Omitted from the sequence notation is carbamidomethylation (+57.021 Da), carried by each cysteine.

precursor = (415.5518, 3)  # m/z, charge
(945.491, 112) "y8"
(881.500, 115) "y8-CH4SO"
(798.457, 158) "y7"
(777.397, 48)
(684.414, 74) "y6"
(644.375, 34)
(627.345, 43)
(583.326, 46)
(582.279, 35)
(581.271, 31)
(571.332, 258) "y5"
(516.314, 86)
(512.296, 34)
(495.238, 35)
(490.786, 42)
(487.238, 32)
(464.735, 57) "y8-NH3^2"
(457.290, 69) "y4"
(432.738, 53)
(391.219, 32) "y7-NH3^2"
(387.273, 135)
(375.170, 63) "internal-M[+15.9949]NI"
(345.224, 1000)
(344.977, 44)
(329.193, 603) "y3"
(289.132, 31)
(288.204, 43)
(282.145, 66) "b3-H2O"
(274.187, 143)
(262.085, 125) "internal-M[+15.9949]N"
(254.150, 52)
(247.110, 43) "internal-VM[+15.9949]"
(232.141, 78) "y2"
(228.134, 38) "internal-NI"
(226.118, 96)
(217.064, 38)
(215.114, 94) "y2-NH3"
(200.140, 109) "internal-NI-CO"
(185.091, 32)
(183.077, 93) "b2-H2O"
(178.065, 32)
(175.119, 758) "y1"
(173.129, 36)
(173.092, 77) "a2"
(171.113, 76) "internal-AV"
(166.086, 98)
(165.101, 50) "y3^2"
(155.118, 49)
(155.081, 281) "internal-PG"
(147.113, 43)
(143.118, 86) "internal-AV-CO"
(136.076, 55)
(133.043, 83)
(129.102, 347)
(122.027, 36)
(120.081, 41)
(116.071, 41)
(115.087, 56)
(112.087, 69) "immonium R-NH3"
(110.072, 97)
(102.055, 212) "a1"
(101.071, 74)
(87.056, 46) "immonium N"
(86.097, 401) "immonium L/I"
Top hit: EAVM[+15.9949]NINKPGR
Match confidence: 0.99
PTMs: oxidation on M4; Molecular formula: C51H89N17O17S; Cleavages seen: 8 of 10; Neutral mass: 1243.634 Da; Residues whose order the peaks leave open: E1-V3

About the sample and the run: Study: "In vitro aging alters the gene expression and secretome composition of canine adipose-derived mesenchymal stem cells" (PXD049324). The sample analysed here came from Canis lupus familiaris. Sample conditions: strain: adipose-derived mesenchymal stem cells; material: secretome (conditioned culture medium); health: healthy donor; medium: serum-free DMEM low glucose, 48 h; extract: TCA/deoxycholate protein precipitation, trypsin digest. The protease used was trypsin. Acquisition was done on Q Exactive Plus.